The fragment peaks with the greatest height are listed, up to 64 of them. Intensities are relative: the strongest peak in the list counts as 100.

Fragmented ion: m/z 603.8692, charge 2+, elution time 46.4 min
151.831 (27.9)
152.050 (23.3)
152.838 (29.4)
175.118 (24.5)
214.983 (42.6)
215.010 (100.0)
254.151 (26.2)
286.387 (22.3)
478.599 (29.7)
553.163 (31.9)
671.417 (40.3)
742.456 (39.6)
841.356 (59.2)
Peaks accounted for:
mz,ion
175.118,y1 +R
671.417,y6
742.456,y7 +A
Interpretation: ITLHAALQLAR
Confidence: 0.90
Formula: C54H95N17O14 | Calculated monoisotopic mass: 1205.7244 Da | Precursor error: -0.5 ppm | Protein: Probable acetyl-CoA acetyltransferase (fadA4, P9WG69) | Position in protein: 358-368 | Residues the ladder does not order: I1-H4, A6-A10

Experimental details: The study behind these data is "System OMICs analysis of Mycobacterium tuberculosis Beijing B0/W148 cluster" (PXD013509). This sample is of Mycobacterium tuberculosis origin. Cells grown statically in Middlebrook 7H9 with OADC, bead-beating lysis, SDS/DTT, 1D SDS-PAGE, in-gel trypsin digestion (fractionated or total load), C18 cleanup; nano-LC C18 with Q Exactive HF, data-dependent top-25 HCD. Sample conditions: material: cells; medium: Middlebrook 7H9 with OADC; extract: whole-cell lysate, in-gel trypsin digest. Proteins were subjected to digestion with trypsin.